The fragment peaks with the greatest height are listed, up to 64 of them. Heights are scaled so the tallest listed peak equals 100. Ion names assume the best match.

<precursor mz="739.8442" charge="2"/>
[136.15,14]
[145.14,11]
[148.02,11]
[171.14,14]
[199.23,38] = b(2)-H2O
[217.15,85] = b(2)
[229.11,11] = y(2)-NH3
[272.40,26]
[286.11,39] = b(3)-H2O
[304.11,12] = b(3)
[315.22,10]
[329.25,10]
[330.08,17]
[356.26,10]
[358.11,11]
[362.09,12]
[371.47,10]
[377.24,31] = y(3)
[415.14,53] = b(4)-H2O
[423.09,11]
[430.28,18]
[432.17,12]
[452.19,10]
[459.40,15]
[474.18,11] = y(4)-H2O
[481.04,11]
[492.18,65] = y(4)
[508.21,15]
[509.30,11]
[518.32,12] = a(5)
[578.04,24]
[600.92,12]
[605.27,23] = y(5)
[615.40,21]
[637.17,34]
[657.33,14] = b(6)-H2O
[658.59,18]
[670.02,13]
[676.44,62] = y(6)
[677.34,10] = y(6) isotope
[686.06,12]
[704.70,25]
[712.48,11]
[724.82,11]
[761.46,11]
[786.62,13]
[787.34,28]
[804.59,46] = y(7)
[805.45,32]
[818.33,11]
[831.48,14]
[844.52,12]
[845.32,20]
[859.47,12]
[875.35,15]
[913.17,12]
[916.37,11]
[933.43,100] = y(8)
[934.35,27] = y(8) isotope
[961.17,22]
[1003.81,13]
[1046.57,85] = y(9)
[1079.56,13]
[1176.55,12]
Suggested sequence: SESELEQALDMAR (0.99)
Modified residues: none
Calculated mass: 1477.6719 Da
Precursor error: +1.3 ppm
Intensity explained: 51%
Backbone bonds with an ion: 9 of 12
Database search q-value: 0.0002
Observed mass: 1477.674 Da
Residues the ladder does not order: S1-E2, M11-R13

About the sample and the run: Organism of origin: Methylorubrum extorquens PA1. Conditions of this sample: strain: PA1; material: bacterial cells. enzyme=trypsin. Acquired on Orbitrap Fusion with HCD. Fragment m/z values are accurate only to about 0.5.